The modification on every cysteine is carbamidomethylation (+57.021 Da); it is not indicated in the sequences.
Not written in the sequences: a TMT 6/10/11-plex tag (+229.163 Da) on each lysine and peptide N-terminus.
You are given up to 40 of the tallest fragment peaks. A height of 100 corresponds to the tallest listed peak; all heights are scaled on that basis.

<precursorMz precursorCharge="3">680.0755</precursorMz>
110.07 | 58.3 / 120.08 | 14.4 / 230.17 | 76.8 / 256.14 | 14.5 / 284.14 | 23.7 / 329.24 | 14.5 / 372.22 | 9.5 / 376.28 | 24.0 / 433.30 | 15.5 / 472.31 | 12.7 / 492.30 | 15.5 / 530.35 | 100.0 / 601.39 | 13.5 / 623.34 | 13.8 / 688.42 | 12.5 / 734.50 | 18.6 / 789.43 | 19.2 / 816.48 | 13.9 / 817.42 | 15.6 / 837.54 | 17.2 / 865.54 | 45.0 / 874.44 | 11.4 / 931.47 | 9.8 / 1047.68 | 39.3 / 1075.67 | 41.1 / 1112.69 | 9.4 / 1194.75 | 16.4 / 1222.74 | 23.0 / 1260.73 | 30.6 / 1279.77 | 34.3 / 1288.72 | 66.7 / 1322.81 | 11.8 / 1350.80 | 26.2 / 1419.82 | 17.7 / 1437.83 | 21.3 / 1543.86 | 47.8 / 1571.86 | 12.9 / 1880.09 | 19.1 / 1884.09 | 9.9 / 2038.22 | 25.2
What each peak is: y1 376.28, y2 433.30, y3 530.35, y4 601.39, y5 688.42, y7 816.48, b2 734.50, b3 865.54, b5 1075.67, b6 1222.74, b7 1279.77, b8 1350.80, b9 1437.83, b9-H2O 1419.82, a3 837.54, a5 1047.68, a6 1194.75, a8 1322.81, p 2038.22, imm(F) 120.08, tag ion 230.17
Match: FKMPLFGASAPGK
P(correct): 99%
Error: -0.3 ppm | Bonds covered: 10 of 12 | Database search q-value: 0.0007 | Source protein: Protein AHNAK2 (AHNAK2, Q8IVF2) | Location: 680-692 | Organism: Homo sapiens

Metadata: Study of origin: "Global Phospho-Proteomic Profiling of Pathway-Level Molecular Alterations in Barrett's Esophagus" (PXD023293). The biological source of the sample is Homo sapiens. The sample: material: esophageal biopsy; multiplexed: Barrett's esophagus, paired adjacent normal and non-Barrett's control biopsies. Enzyme used for proteolysis: trypsin. Spectra from Q Exactive HF-X. Charge deconvolution was applied to those fragments whose charge was readable.